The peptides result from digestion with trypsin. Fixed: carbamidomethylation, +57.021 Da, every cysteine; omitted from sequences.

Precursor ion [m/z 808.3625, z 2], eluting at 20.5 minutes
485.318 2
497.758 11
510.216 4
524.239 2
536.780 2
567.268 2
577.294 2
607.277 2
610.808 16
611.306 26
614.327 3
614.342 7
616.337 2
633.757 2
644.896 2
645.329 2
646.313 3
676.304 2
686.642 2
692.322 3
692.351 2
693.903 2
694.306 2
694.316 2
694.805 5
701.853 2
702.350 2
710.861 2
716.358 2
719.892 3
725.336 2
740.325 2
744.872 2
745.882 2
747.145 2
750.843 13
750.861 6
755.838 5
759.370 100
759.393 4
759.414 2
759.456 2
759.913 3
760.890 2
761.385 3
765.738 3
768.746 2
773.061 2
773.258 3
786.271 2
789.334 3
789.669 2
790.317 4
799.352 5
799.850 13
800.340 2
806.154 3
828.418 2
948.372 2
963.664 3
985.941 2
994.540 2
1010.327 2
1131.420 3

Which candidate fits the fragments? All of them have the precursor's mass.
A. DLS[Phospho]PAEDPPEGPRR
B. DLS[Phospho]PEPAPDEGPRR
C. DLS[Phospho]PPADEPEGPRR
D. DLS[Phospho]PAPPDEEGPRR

B fits best. Matched b and y ion counts: 5 for A, 7 for B, 5 for C and 5 for D.

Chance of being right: 99%
Annotation: 497.758 (y9(2+)), 524.239 (b5-H3PO4), 607.277 (internal PEPAPD), 610.808 (y11(2+)), 614.342 (y5), 692.322 (b7-H3PO4), 694.306 (y12(2+)), 701.853 (y13-H3PO4(2+)), 702.350 (y13-H3PO4(2+)+i), 750.843 (y13(2+)), 759.370 (parent-H3PO4(2+)), 790.317 (b7), 799.352 (parent-H2O(2+)), 799.850 (parent-NH3(2+)), 1131.420 (b10)